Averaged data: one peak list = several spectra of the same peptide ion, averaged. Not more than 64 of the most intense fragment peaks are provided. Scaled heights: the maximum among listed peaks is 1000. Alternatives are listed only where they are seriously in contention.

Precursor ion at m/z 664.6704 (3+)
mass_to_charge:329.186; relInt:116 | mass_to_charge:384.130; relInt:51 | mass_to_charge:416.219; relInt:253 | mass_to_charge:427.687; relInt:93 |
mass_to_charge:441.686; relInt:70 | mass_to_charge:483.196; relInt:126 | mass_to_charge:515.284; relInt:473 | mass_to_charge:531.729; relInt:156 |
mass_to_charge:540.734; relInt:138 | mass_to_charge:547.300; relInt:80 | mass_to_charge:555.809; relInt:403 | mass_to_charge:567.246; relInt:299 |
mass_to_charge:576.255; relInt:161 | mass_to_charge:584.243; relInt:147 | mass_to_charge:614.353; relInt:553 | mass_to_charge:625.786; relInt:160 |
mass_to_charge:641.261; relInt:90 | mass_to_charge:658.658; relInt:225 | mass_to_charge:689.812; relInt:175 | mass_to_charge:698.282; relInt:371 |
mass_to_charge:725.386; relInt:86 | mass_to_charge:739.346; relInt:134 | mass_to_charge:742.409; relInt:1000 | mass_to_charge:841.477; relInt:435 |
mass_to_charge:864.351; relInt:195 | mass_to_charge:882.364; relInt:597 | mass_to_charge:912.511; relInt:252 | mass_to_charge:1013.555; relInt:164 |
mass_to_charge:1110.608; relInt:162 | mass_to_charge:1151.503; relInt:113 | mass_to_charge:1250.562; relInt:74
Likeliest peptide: MHDVTGGPSPTAVQVVSGPR
Assignment confidence: 99%
Intensity explained: 99%
Peak identities:
742.409: y7
882.364: b9
614.353: y6
515.284: y5
841.477: y8
555.809: y11^2
698.282: b7
567.246: b12-H2O^2
416.219: y4
912.511: y9
658.658: prec-H2O^3
864.351: b9-H2O
689.812: b14^2
1013.555: y10
1110.608: y11
576.255: b12^2
625.786: b13^2
531.729: b11-H2O^2
584.243: b5
540.734: b11^2
739.346: b15^2
483.196: b4
329.186: y3
1151.503: b12
641.261: b6
725.386: y7-NH3
547.300: y11-NH3^2
1250.562: b13
441.686: b9^2
384.130: b3

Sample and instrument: The biological source of the sample is Zea mays. For these spectra the fragmentation method was CID.